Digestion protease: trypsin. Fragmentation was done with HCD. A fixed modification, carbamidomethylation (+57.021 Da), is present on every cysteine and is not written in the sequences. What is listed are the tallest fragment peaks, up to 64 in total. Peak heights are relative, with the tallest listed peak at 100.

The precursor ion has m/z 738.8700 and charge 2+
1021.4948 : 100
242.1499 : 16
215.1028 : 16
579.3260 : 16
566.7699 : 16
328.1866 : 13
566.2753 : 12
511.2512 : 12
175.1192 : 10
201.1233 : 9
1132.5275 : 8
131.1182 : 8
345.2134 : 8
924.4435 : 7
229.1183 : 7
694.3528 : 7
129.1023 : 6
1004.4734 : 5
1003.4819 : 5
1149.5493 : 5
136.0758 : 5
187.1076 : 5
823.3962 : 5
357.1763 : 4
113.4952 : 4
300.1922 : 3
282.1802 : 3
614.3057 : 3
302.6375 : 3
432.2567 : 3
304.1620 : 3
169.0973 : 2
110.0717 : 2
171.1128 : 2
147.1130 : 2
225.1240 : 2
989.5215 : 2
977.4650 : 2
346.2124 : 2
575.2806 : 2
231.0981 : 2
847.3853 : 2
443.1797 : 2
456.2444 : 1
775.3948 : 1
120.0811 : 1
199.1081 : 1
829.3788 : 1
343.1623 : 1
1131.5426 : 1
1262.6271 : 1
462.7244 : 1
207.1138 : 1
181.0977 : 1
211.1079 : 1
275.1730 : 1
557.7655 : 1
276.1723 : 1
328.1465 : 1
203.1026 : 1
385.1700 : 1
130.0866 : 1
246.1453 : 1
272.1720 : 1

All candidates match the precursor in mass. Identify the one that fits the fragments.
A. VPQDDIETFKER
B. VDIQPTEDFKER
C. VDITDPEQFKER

Result: B, VDIQPTEDFKER.

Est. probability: 99%
Assigned peaks: 175.1192 [y1]; 304.1620 [y2]; 432.2567 [y3]; 579.3260 [y4]; 694.3528 [y5]; 823.3962 [y6]; 924.4435 [y7]; 462.7244 [y7²⁺]; 1021.4948 [y8]; 511.2512 [y8²⁺]; 1149.5493 [y9]; 575.2806 [y9²⁺]; 1262.6271 [y10]; 215.1028 [b2]; 328.1866 [b3]; 456.2444 [b4]; 1003.4819 [y8-H2O]; 1004.4734 [y8-NH3]; 1131.5426 [y9-H2O]; 1132.5275 [y9-NH3]; 566.2753 [y9-H2O²⁺]; 566.7699 [y9-NH3²⁺]; 187.1076 [a2]; 300.1922 [a3]; 171.1128 [PT-CO internal]; 181.0977 [PT-H2O internal]; 199.1081 [PT internal]; 201.1233 [DI-CO internal]; 203.1026 [TE-CO internal]; 229.1183 [DI internal]; 231.0981 [TE internal]; 242.1499 [IQ internal]; 276.1723 [FK internal]; 357.1763 [DIQ internal]; 443.1797 [PTED internal]; 120.0811 [immonium F]